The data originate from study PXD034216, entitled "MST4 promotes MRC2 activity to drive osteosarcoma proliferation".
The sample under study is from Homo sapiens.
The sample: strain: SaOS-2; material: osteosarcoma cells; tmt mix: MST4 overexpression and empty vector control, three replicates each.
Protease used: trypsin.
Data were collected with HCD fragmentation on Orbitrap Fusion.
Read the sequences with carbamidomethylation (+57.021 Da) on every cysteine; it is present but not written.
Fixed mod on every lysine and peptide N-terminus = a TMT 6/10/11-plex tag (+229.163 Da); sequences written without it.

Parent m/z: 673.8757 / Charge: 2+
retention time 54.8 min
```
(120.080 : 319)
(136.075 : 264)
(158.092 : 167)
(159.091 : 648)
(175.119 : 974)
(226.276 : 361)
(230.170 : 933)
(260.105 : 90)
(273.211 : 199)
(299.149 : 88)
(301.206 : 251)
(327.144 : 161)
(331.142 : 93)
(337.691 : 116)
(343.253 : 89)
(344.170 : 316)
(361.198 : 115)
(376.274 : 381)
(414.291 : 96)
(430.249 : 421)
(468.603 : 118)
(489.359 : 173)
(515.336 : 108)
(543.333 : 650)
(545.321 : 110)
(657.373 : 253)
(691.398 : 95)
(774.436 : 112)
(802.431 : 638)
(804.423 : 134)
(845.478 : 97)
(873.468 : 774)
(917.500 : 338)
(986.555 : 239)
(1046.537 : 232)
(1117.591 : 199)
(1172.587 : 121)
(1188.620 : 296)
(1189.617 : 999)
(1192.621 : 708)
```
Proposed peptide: AELMQALWR - high
Chemical formula: C58[13C]4H100N15[15N]O15S; Monoisotopic mass: 1345.7379 Da; Precursor mass error: -0.8 ppm; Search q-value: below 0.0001; Taxon: Homo sapiens; Order not fixed by the main ion series: M4-Q5
Peak assignments:
| m/z | ion |
|---|---|
| 158.092 | y1-NH3 |
| 159.091 | imm(W) |
| 175.119 | y1 |
| 230.170 | intact tag |
| 260.105 | internal-MQ |
| 273.211 | a1 |
| 301.206 | b1 |
| 331.142 | internal-MQA |
| 344.170 | y2-NH3 |
| 361.198 | y2 |
| 430.249 | b2 |
| 515.336 | a3 |
| 543.333 | b3 |
| 545.321 | y4 |
| 774.436 | a5 |
| 802.431 | b5 |
| 804.423 | y6 |
| 845.478 | a6 |
| 873.468 | b6 |
| 917.500 | y7 |
| 986.555 | b7 |
| 1046.537 | y8 |